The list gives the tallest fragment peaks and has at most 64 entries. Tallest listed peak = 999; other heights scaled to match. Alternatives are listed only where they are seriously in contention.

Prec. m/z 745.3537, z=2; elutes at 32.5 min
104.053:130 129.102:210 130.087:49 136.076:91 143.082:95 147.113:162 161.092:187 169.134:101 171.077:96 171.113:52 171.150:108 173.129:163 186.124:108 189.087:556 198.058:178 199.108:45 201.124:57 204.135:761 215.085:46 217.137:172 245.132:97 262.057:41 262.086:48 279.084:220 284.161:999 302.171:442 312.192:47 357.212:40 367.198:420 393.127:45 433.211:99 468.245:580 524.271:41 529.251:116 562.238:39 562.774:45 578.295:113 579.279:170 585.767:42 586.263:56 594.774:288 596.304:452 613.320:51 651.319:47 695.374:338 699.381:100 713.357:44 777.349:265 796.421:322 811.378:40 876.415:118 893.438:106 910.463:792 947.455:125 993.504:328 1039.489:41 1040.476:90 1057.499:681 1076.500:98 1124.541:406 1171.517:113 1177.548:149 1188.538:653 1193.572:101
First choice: TSIMM(+15.99)NTVQTYGK
Estimated confidence: almost certain, 99%
Mods: oxidation on M5; Formula: C62H104N16O22S2; Bonds covered: 11 of 12; Source protein: Slr0607 protein (slr0607, P74754); Order not shown by the fragments: T1-S2
Assignments:
147.113 y1
204.135 y2
367.198 y3
468.245 y4
596.304 y5
695.374 y6
796.421 y7
910.463 y8
1057.499 y9
529.251 y9^2
1188.538 y10
594.774 y10^2
651.319 y11^2
189.087 b2
302.171 b3
433.211 b4
129.102 y1-18
130.087 y1-17
186.124 y2-18
578.295 y5-18
579.279 y5-17
893.438 y8-17
993.504 y9-64
1039.489 y9-18
1040.476 y9-17
1124.541 y10-64
1171.517 y10-17
562.774 y10-64^2
585.767 y10-18^2
586.263 y10-17^2
171.077 b2-18
284.161 b3-18
562.238 b5-18
161.092 a2
713.357 precursor-64^2
173.129 int. SI-28
201.124 int. SI
217.137 int. IM-28
245.132 int. IM
262.086 int. M(+15.99)N
279.084 int. MM(+15.99)
393.127 int. MM(+15.99)N
104.053 Imm-M
136.076 Imm-Y

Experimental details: Origin (species): Synechocystis sp. PCC 6803 substr. GT-I. Recorded for this sample: strain: PCC 6803 substrain GT-I; material: cells; medium: BG-11; setting: turbidostat photobioreactor, artificial day-night light regime, 7% CO2. The digesting enzyme was trypsin. Measured on Q Exactive HF (HCD).